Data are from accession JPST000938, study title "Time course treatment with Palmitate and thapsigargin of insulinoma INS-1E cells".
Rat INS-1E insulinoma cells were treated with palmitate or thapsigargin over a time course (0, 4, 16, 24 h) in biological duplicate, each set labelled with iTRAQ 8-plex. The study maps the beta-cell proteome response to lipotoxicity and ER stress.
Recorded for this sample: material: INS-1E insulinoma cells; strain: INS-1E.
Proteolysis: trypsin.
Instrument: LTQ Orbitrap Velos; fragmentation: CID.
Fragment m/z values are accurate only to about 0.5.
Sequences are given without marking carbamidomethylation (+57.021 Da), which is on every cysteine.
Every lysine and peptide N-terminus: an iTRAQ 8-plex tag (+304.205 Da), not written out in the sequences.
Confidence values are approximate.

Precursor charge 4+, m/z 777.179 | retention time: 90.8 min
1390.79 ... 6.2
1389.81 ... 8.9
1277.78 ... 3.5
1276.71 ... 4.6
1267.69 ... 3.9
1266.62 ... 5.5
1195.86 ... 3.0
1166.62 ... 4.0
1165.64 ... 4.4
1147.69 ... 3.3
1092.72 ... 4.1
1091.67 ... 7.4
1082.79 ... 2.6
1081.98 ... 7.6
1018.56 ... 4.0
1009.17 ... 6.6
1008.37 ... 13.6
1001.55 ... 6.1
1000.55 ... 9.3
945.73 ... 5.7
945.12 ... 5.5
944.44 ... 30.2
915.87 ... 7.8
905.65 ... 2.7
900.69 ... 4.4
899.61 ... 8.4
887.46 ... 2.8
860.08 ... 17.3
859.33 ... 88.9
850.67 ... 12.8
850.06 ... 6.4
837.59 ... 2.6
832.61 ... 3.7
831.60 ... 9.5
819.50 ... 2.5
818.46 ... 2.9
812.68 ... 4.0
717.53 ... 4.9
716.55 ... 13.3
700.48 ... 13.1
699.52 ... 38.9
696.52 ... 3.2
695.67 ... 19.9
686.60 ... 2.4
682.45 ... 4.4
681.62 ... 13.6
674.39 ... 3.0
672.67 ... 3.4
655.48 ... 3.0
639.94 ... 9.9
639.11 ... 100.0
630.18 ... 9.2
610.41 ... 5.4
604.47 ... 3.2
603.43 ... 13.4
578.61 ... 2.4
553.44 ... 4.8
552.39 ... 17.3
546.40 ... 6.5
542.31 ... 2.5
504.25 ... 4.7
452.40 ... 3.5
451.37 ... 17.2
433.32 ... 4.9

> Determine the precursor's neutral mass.
3104.687 Da, calculated as (m/z − 1.00728) × 4.

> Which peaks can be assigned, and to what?
639.11 b9++, 859.33 y12++, 699.52 y3, 944.44 y14++, 695.67 b10++, 552.39 y2, 451.37 y1, 1008.37 y15++, 603.43 b3, 716.55 b4, 700.48 y3 isotope, 831.60 b5, 1389.81 b10, 899.61 y5, 1091.67 b7, 1390.79 b10 isotope, 717.53 b4 isotope, 553.44 y2 isotope, 1276.71 b9, 900.69 y5 isotope, 1092.72 b7 isotope, 812.68 y4, 832.61 b5 isotope, 452.40 y1 isotope, 1147.69 b18++, 604.47 b3 isotope

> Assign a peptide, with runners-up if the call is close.
QAVIDLM(ox)QGIPVTEDLYSIFTK
Match confidence: 99%

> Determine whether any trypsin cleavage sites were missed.
None present.